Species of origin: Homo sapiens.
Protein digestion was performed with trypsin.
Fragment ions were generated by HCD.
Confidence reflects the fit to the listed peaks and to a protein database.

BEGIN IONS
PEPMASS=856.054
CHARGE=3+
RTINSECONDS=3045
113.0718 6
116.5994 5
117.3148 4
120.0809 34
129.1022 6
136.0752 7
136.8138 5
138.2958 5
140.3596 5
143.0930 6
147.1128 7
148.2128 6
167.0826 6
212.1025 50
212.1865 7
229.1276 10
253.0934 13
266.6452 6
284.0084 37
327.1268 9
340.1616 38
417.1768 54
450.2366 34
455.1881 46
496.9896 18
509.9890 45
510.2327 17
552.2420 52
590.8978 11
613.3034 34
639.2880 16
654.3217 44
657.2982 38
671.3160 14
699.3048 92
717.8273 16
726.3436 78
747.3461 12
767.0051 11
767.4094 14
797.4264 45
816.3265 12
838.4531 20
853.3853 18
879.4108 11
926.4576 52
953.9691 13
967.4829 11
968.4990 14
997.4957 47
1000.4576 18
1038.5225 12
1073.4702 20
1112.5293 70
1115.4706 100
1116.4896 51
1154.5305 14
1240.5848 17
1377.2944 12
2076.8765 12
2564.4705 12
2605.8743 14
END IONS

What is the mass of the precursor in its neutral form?
Neutral mass: 2565.140 Da; formula: (m/z − 1.00728) × 3.

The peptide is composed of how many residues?
It has 23 residues.

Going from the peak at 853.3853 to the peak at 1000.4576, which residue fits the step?
The spacing comes out at 147.0723. That corresponds to phenylalanine (F), residue mass 147.0684.

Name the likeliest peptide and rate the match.
(ac)-GSIHDFPGFDPNQDAEALYTAMK
Certainty: 99%

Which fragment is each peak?
- 120.0809: F immonium
- 129.1022: y1-H2O
- 136.0752: Y immonium
- 147.1128: y1
- 212.1025: internal PN
- 253.0934: internal HD
- 327.1268: internal DPN
- 340.1616: internal PNQ
- 417.1768: internal DFPG
- 450.2366: y4
- 455.1881: internal DPNQ
- 552.2420: b5
- 613.3034: y5
- 671.3160: a6
- 699.3048: b6
- 717.8273: y13-NH3²⁺
- 726.3436: y13²⁺
- 797.4264: y7
- 853.3853: b8
- 926.4576: y8
- 997.4957: y9
- 1000.4576: b9
- 1112.5293: y10
- 1115.4706: b10
- 1240.5848: y11

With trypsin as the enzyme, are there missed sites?
Missed sites: 0.

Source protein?
Annexin A6 (ANXA6, P08133), residues 12 to 34.